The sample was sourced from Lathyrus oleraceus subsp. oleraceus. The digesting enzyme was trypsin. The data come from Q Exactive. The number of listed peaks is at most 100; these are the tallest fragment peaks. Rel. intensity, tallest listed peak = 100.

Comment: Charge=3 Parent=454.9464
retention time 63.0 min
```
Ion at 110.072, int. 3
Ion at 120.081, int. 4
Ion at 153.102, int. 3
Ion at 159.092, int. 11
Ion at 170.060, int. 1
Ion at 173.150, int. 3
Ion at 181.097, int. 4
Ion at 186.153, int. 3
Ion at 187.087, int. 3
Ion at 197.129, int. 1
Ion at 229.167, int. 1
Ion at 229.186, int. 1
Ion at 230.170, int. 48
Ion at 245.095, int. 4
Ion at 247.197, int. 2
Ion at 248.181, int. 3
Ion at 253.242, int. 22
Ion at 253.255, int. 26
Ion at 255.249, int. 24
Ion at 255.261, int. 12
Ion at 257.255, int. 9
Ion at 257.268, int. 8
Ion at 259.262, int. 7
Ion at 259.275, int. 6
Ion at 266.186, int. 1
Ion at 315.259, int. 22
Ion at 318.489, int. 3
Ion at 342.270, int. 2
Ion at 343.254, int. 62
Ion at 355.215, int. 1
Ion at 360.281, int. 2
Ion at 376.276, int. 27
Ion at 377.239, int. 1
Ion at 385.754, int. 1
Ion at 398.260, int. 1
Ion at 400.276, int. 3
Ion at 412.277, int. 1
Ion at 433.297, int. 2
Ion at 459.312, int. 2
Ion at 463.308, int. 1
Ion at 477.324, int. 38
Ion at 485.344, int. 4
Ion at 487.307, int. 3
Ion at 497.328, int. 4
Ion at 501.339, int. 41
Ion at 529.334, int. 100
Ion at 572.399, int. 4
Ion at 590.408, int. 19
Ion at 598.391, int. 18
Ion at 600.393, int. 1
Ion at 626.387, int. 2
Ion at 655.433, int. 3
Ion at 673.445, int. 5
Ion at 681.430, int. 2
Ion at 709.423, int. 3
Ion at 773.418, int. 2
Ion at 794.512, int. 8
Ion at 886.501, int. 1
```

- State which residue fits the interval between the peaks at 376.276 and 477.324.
  A gap of 101.048 fits threonine (T), residue mass 101.048.

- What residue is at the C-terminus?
  K = lysine.

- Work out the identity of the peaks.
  {"529.334": "b2", "343.254": "b1", "230.170": "cleaved tag", "501.339": "a2", "477.324": "y2", "376.276": "y1", "315.259": "a1", "590.408": "y3", "598.391": "a3", "159.092": "W immonium", "673.445": "y4-CH4SO", "572.399": "y3-H2O", "245.095": "int(PM(ox))", "709.423": "b4-CH4SO", "626.387": "b3", "459.312": "y2-H2O", "773.418": "b4", "886.501": "b5"}

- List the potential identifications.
  (tmt)-LWPM(ox)LTK(tmt)
Posterior probability: 99%
Next best: none in contention

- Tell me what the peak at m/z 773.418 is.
  The peak at m/z 773.418 comes from b4, that is, the first 4 residues (LWPM), charge 1+.

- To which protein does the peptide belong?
  Pre-tRNA nuclear export protein (KIW84_010203, A0A9D5BB72, Pisum sativum), residues 353 to 359 (not unique: other genes encoding it, 4).

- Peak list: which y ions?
  y1, y2 and y3.

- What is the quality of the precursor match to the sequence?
  The error is +2.0 ppm, given a calculated m/z of 454.9455.